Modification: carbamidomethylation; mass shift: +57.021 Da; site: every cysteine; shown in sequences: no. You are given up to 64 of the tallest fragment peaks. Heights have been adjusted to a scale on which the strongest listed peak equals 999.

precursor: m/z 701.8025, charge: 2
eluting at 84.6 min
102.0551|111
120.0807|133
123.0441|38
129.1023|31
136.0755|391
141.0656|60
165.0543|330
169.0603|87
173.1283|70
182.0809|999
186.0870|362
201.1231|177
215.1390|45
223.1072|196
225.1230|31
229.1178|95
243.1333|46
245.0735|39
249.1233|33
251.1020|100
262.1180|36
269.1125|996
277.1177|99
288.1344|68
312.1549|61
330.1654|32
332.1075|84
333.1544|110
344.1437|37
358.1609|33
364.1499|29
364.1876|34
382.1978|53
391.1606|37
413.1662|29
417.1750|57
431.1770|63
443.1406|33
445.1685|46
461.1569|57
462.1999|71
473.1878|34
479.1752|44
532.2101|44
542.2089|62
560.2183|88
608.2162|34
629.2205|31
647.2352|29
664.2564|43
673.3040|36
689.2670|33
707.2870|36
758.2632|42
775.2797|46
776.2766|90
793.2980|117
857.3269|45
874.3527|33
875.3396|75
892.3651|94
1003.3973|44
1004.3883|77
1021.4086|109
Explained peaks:
182.0809 y1
269.1125 y2
382.1978 y3
186.0870 b2
333.1544 b3
462.1999 b4
664.2564 b6
793.2980 b7
892.3651 b8
1021.4086 b9
251.1020 y2-H2O
364.1876 y3-H2O
169.0603 b2-NH3
445.1685 b4-NH3
647.2352 b6-NH3
776.2766 b7-NH3
874.3527 b8-H2O
875.3396 b8-NH3
1003.3973 b9-H2O
1004.3883 b9-NH3
173.1283 int. LS-CO
201.1231 int. LS
215.1390 int. EL-CO
225.1230 int. EL-H2O
229.1178 int. EV
243.1333 int. EL
249.1233 int. FE-CO
262.1180 int. NF
277.1177 int. FE
312.1549 int. ELS-H2O
330.1654 int. ELS
332.1075 int. ESD
344.1437 int. DEV
358.1609 int. EVE
364.1499 int. FES
391.1606 int. NFE
431.1770 int. SDEV
473.1878 int. DEVE
479.1752 int. FESD
102.0551 Imm-E
120.0807 Imm-F
136.0755 Imm-Y
First choice: ANFESDEVELSY
Estimated probability: 0.99
Close rivals: none close
Mods: none
Error: -2.3 ppm
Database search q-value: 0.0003
From protein: Heterogeneous nuclear ribonucleoprotein U (HNRNPU, Q00839)
Species: Homo sapiens
Neutral mass: 1401.590 Da

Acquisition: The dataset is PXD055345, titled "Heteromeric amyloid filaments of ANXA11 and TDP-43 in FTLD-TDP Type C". Sample species: Homo sapiens. Sample details: material: prefrontal cortex, sarkosyl-insoluble filament extract; clinical group: FTLD-TDP type C; extract: sarkosyl-insoluble, chymotrypsin digest; fraction: 1. Peptides were produced with chymotrypsin as the protease. The spectra come from Q Exactive Plus, and fragmentation was by HCD.